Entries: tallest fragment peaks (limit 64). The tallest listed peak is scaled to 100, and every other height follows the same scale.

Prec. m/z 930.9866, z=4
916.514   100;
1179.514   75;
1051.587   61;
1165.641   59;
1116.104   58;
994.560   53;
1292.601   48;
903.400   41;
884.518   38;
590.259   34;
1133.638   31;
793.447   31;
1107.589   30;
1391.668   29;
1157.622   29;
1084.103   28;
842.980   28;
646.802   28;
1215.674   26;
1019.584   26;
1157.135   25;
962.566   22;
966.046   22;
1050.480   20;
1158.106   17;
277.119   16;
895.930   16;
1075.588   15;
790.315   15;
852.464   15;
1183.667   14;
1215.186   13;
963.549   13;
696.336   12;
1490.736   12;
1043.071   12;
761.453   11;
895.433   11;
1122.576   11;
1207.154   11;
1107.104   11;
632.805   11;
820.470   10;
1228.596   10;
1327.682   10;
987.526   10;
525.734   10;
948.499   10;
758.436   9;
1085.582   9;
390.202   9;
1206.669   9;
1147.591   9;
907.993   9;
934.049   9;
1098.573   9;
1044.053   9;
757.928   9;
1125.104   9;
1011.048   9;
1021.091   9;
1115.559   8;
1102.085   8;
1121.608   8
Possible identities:
* GHSVFM(ox)DIFELVVENGVFVANPLQERTILM(ox)RK (probable, 90%)
Mods: oxidation on M6 and oxidation on M30
Monoisotopic mass: 3719.9168 Da
Error: +0.1 ppm
Explained intensity: 78%
Bonds covered: 14 of 31
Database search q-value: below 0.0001
Matched peaks:
| m/z | ion |
|---|---|
| 277.119 | internal FE |
| 390.202 | internal IFE |
| 525.734 | b9(2+) |
| 590.259 | b10(2+) |
| 646.802 | b11(2+) |
| 696.336 | b12(2+) |
| 757.928 | y12(2+) |
| 758.436 | y12(2+)+i |
| 790.315 | b7 |
| 793.447 | y13(2+) |
| 842.980 | y14(2+) |
| 884.518 | y15-CH4SO(2+) |
| 895.930 | b16(2+) |
| 903.400 | b8 |
| 907.993 | y15-NH3(2+) |
| 916.514 | y15(2+) |
| 934.049 | y16-CH4SO(2+) |
| 962.566 | y17-CH4SO(2+) |
| 966.046 | y16(2+) |
| 994.560 | y17(2+) |
| 1019.584 | y18-CH4SO(2+) |
| 1043.071 | y18-NH3(2+) |
| 1050.480 | b9 |
| 1051.587 | y18(2+) |
| 1084.103 | y19-CH4SO(2+) |
| 1107.104 | y19-H2O(2+) |
| 1107.589 | y19-NH3(2+) |
| 1116.104 | y19(2+) |
| 1133.638 | y20-CH4SO(2+) |
| 1157.135 | y20-NH3(2+) |
| 1165.641 | y20(2+) |
| 1179.514 | b10 |
| 1206.669 | y21-NH3(2+) |
| 1215.186 | y21(2+) |
| 1228.596 | b11-CH4SO |
| 1292.601 | b11 |
| 1391.668 | b12 |
| 1490.736 | b13 |

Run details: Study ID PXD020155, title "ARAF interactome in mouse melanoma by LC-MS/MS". organism=Mus musculus. Sample conditions: strain: NRAS-mutated mouse melanoma cells; material: cultured melanoma cells; medium: HAM F-12 with 10% fetal bovine serum; extract: anti-ARAF immunoprecipitation, on-bead tryptic digest. Protease used: trypsin. Mass spectrometer Q Exactive HF-X, fragmentation HCD.